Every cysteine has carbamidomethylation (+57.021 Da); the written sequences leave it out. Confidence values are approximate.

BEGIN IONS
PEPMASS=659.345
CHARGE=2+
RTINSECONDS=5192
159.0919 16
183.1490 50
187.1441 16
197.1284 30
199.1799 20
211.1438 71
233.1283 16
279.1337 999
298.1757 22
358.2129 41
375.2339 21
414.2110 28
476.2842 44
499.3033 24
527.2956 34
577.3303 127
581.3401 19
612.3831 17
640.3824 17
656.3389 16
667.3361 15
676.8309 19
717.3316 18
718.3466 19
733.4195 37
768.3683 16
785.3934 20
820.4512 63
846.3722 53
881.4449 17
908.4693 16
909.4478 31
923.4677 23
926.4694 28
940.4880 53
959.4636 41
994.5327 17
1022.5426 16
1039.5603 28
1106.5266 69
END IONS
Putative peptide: ILGWGIENGVPY
ID confidence: moderate
Measured neutral mass: 1316.675 Da
Assigned peaks:
279.1337 → y2
527.2956 → b5
640.3824 → b6
940.4880 → b9
1039.5603 → b10
923.4677 → b9-NH3
1022.5426 → b10-NH3
199.1799 → a2
499.3033 → a5
612.3831 → a6
197.1284 → VP internal
414.2110 → LGWG internal
159.0919 → immonium W

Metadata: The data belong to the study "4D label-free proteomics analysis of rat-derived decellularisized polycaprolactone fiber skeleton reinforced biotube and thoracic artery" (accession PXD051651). Species sampled: Rattus norvegicus. The sample: material: decellularized polycaprolactone fiber reinforced biotube. Proteins were cut into peptides with trypsin. The instrument was Orbitrap Fusion, and the fragmentation method was HCD.